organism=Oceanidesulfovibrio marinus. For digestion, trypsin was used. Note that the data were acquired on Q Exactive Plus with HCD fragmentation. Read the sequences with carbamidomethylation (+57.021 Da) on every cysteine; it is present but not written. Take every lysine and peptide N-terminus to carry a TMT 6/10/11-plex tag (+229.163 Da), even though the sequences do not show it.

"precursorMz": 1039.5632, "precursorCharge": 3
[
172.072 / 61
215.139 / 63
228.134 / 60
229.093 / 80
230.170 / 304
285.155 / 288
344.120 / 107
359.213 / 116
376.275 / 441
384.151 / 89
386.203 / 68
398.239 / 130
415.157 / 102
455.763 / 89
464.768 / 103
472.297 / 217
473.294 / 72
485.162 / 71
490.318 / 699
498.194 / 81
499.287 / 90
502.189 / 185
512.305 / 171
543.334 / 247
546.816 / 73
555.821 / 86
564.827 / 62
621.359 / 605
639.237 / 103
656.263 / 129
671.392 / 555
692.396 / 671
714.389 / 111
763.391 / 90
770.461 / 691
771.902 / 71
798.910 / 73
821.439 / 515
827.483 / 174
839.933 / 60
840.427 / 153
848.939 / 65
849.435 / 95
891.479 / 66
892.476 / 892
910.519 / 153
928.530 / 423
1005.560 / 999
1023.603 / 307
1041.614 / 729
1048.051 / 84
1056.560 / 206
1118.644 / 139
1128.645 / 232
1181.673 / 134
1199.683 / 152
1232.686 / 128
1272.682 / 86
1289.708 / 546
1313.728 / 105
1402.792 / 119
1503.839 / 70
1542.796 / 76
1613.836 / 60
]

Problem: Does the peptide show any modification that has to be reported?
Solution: The answer is no.

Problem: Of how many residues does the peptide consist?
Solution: 26 residues.

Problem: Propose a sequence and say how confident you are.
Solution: EIAQVGTISANNDATIGNIIAEAMNK [0.99]

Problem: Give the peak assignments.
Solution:
- 172.07: internal GN
- 215.14: internal TI
- 228.13: internal QV
- 229.09: internal NN
- 230.17: whole tag
- 285.16: internal QVG
- 344.12: internal NND
- 359.21: b1
- 376.28: y1
- 386.20: internal QVGT
- 398.24: internal IGNI
- 415.16: internal ANND
- 472.30: b2
- 473.29: y2-NH3
- 490.32: y2
- 543.33: b3
- 621.36: y3
- 671.39: b4
- 692.40: y4
- 770.46: b5
- 821.44: y5
- 827.48: b6
- 892.48: y6
- 910.52: b7-H2O
- 928.53: b7
- 1005.56: y7
- 1023.60: b8-H2O
- 1041.61: b8
- 1118.64: y8
- 1128.65: b9
- 1181.67: b10-H2O
- 1199.68: b10
- 1232.69: y9
- 1272.68: y10-NH3
- 1289.71: y10
- 1313.73: b11
- 1402.79: y11
- 1503.84: y12
- 1542.80: b13
- 1613.84: b14